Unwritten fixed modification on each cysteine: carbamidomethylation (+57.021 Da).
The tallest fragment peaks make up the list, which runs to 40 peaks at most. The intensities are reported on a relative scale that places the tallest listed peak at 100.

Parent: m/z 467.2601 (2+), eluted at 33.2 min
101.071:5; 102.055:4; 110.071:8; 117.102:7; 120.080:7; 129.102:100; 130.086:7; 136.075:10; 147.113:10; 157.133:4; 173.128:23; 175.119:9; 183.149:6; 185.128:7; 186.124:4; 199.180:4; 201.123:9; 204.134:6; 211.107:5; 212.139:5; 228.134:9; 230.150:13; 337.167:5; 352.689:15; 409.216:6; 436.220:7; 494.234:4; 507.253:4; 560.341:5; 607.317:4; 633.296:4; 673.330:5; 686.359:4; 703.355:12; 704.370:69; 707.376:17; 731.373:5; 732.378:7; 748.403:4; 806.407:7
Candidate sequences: {"TKPIW[+31.9898]TR": "fairly high, 90%"}
Chemical formula: C42H68N12O12
Precursor mass error: -2.5 ppm
Share of listed intensity explained: 28%
Bond coverage: 4 of 6
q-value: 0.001
Neutral mass: 932.506 Da
Explained peaks:
704.370 → y5
352.689 → y5^2
230.150 → b2
175.119 → y1
212.139 → b2-H2O
494.234 → y3
686.359 → y5-H2O
607.317 → y4

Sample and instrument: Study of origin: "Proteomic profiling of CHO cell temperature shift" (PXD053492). The sample derives from Cricetulus griseus. The sample: strain: CHO-K1 (monoclonal antibody producing); material: cells; medium: SFM-II; treatment: 37 °C (no shift). Enzyme: trypsin. Run on Orbitrap Eclipse, fragmented with HCD.